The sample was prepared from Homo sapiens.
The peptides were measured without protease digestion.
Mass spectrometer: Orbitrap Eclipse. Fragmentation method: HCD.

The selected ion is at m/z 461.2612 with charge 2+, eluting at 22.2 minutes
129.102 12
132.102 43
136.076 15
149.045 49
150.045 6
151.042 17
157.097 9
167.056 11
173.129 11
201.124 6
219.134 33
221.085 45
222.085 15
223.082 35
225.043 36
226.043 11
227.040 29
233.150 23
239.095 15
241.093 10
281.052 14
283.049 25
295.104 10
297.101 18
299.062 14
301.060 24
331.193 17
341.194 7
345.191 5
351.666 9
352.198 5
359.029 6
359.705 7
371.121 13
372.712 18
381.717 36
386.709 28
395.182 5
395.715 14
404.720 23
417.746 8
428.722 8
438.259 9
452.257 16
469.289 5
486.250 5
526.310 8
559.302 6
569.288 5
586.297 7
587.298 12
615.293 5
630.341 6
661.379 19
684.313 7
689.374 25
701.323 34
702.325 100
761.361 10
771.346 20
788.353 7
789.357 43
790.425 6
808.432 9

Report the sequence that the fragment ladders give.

Given a precursor m/z of 461.2612 and a charge of 2+, the neutral mass equals 920.508 Da.

b series from the N-terminal end, starting value H+ (1.007):
b 341.194: +340.187 = a gap that this step does not resolve
b 469.289: +128.095 = K
b 526.310: +57.021 = G
b 689.374: +163.064 = Y
b 790.425: +101.051 = T
Delta mass, final b ion to full peptide (MH+ minus water): 113.08 = L/I

Combined: [340.187 Da]KGYTL. These steps give only the mass of each gap. Leu and Ile weigh the same, so both are written L.

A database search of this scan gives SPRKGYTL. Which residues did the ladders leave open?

SPR accounts for the 340.187 gap (calc. 340.186).
Its calculated mass is 920.508 Da, and the precursor gives 920.508.

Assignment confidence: 0.99
Matched peaks:
m/z 132.102: y1+
m/z 386.709: b7-H2O++
m/z 689.374: b6+
m/z 233.150: y2+
m/z 661.379: a6+
m/z 452.257: precursor-H2O++
m/z 136.076: Imm-Y
m/z 395.715: b7++
m/z 157.097: a2+
m/z 417.746: y7++
m/z 526.310: b5+
m/z 341.194: b3+
m/z 790.425: b7+
m/z 345.191: b6++
m/z 469.289: b4+